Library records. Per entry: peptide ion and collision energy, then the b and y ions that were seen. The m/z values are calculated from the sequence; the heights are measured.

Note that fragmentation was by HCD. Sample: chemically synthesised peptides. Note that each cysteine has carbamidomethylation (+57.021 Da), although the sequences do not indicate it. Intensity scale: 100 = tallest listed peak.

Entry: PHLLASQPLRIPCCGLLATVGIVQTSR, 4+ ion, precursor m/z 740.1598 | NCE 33
175.119: 25 [y1+]
231.147: 1 [b4++]
235.119: 40 [b2+]
262.151: 4 [y2+]
295.666: 2 [y5++]
348.203: 9 [b3+]
363.199: 8 [y3+]
374.211: 6 [b7++]
461.287: 6 [b4+]
491.257: 16 [y4+]
532.324: 9 [b5+]
557.330: 5 [b10++]
590.326: 33 [y5+]
613.872: 8 [b11++]
619.356: 6 [b6+]
700.380: 4 [b19+++]
703.410: 16 [y6+]
742.414: 9 [b13++]
747.415: 12 [b7+]
760.431: 100 [y7+]
850.940: 45 [b15++]
859.500: 24 [y8+]
907.482: 44 [b16++]
957.552: 4 [b9+]
960.547: 21 [y9+]
964.024: 12 [b17++]
999.542: 9 [b18++]
1031.584: 12 [y10+]
1050.066: 4 [b19++]
1226.737: 8 [b11+]

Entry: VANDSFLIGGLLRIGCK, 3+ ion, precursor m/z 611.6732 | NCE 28
147.113: 1 [y1+]
171.113: 29 [b2+]
285.156: 4 [b3+]
364.165: 3 [y3+]
400.183: 5 [b4+]
458.773: 2 [y8++]
477.249: 3 [y4+]
487.215: 1 [b5+]
487.284: 14 [y9++]
543.826: 17 [y10++]
600.368: 21 [y11++]
633.350: 3 [y5+]
673.902: 19 [y12++]
717.419: 32 [y13++]
746.434: 4 [y6+]
774.932: 26 [y14++]
831.953: 100 [y15++]
867.472: 63 [y16++]
916.540: 4 [y8+]
973.561: 23 [y9+]
1086.645: 9 [y10+]
1199.729: 3 [y11+]

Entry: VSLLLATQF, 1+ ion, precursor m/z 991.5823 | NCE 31
187.108: 10 [b2+]
294.145: 29 [y2+]
300.192: 81 [b3+]
395.193: 28 [y3+]
413.276: 100 [b4+]
466.230: 10 [y4+]
526.360: 35 [b5+]
597.397: 25 [b6+]
698.445: 7 [b7+]
826.503: 7 [b8+]

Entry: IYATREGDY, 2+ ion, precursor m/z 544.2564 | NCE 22
182.081: 6 [y1+]
277.155: 34 [b2+]
297.108: 2 [y2+]
348.192: 6 [b3+]
453.719: 3 [b8++]
483.172: 1 [y4+]
487.714: 6 [y8++]
605.341: 3 [b5+]
639.273: 2 [y5+]
734.383: 2 [b6+]
740.321: 11 [y6+]
791.405: 2 [b7+]
811.358: 100 [y7+]
906.432: 7 [b8+]
974.421: 24 [y8+]